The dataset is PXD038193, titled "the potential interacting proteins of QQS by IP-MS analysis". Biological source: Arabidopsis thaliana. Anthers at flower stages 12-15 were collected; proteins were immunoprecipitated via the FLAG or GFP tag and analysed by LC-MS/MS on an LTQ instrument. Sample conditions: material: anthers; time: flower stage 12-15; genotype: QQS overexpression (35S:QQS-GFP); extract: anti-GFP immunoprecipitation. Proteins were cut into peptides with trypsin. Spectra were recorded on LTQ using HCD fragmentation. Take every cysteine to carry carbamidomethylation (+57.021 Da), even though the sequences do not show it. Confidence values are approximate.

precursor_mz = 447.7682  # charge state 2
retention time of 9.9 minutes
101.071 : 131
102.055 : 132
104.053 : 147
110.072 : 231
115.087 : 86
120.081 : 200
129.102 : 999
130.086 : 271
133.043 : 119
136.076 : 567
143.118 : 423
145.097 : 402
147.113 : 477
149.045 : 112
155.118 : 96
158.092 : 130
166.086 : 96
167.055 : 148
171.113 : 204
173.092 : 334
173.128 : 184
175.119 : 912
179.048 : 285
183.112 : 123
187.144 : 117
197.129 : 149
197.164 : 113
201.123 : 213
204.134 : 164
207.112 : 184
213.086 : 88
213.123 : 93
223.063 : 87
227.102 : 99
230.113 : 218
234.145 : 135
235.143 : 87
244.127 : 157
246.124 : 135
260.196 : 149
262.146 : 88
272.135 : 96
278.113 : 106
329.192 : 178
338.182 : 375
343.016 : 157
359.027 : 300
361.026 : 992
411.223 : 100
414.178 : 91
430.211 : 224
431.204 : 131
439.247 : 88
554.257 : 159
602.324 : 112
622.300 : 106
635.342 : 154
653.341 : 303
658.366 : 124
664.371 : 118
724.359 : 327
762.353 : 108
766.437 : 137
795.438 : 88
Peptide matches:
1. KILETYK | 95%
Matched intensity: 25%
Bonds covered: 4 of 6
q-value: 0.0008
Neutral mass: 893.522 Da
Residues the ladder does not order: L3-E4, T5-Y6
Fragment assignments:
101.071 : 131 = unassigned
102.055 : 132 = imm(E)
104.053 : 147 = unassigned
110.072 : 231 = unassigned
115.087 : 86 = unassigned
120.081 : 200 = unassigned
129.102 : 999 = y1-H2O
130.086 : 271 = y1-NH3
133.043 : 119 = unassigned
136.076 : 567 = imm(Y)
143.118 : 423 = unassigned
145.097 : 402 = unassigned
147.113 : 477 = y1
149.045 : 112 = unassigned
155.118 : 96 = unassigned
158.092 : 130 = unassigned
166.086 : 96 = unassigned
167.055 : 148 = unassigned
171.113 : 204 = unassigned
173.092 : 334 = unassigned
173.128 : 184 = unassigned
175.119 : 912 = unassigned
179.048 : 285 = unassigned
183.112 : 123 = unassigned
187.144 : 117 = unassigned
197.129 : 149 = unassigned
197.164 : 113 = unassigned
201.123 : 213 = unassigned
204.134 : 164 = unassigned
207.112 : 184 = unassigned
213.086 : 88 = unassigned
213.123 : 93 = unassigned
223.063 : 87 = unassigned
227.102 : 99 = unassigned
230.113 : 218 = unassigned
234.145 : 135 = b4-NH3++
235.143 : 87 = unassigned
244.127 : 157 = unassigned
246.124 : 135 = unassigned
260.196 : 149 = unassigned
262.146 : 88 = unassigned
272.135 : 96 = unassigned
278.113 : 106 = unassigned
329.192 : 178 = unassigned
338.182 : 375 = unassigned
343.016 : 157 = unassigned
359.027 : 300 = unassigned
361.026 : 992 = unassigned
411.223 : 100 = y3
414.178 : 91 = unassigned
430.211 : 224 = unassigned
431.204 : 131 = unassigned
439.247 : 88 = parent-NH3++
554.257 : 159 = unassigned
602.324 : 112 = unassigned
622.300 : 106 = unassigned
635.342 : 154 = y5-H2O
653.341 : 303 = y5
658.366 : 124 = unassigned
664.371 : 118 = unassigned
724.359 : 327 = unassigned
762.353 : 108 = unassigned
766.437 : 137 = y6
795.438 : 88 = unassigned